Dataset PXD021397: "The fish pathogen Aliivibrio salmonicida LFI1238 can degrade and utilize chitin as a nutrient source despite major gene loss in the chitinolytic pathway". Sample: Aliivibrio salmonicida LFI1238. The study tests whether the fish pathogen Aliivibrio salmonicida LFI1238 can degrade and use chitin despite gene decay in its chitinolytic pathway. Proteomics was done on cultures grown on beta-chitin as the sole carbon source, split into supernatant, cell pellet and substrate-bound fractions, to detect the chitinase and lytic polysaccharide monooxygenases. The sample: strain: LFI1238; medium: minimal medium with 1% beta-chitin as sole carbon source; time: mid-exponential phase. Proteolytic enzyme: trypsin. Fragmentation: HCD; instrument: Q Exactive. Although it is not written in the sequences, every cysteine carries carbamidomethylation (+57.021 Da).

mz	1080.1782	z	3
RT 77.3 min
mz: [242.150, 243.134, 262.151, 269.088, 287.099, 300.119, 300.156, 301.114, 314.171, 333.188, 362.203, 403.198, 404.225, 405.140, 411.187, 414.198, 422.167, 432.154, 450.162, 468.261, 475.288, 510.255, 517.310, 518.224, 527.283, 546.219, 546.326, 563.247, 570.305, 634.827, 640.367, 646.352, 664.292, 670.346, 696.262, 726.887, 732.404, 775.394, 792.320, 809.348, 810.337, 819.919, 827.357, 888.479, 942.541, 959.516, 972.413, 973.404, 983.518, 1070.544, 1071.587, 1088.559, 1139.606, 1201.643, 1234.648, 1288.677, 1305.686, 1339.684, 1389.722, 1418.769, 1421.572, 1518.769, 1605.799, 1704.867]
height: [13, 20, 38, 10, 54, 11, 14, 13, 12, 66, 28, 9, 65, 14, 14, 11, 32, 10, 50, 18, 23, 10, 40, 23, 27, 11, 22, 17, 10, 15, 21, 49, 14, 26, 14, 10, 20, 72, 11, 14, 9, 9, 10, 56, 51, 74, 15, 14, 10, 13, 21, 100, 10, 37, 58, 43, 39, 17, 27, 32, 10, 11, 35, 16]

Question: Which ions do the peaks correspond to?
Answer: 242.150: internal QI, 243.134: internal IE, 262.151: y2, 269.088: b3-H2O, 287.099: b3, 301.114: internal DGQ, 314.171: internal IEA, 333.188: y3, 404.225: y4, 414.198: internal DGQI, 422.167: a4, 432.154: b4-H2O, 450.162: b4, 517.310: y5, 546.219: b5-NH3, 563.247: b5, 646.352: y6, 664.292: b6, 775.394: y7, 809.348: b7-H2O, 810.337: b7-NH3, 827.357: b7, 888.479: y8, 959.516: y9, 972.413: b8-H2O, 1070.544: y10-H2O, 1088.559: y10, 1201.643: y11, 1288.677: y12, 1389.722: y13, 1421.572: b12, 1518.769: y14, 1605.799: y15, 1704.867: y16

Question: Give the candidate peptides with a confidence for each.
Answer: DGNYITYYMDGQIVSETSIEALEELAASR (0.99)

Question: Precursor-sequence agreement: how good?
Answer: m/z calculated: 1080.1747. Resulting error: +3.2 ppm.

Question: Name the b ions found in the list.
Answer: b3, b4, b5, b6, b7 and b12.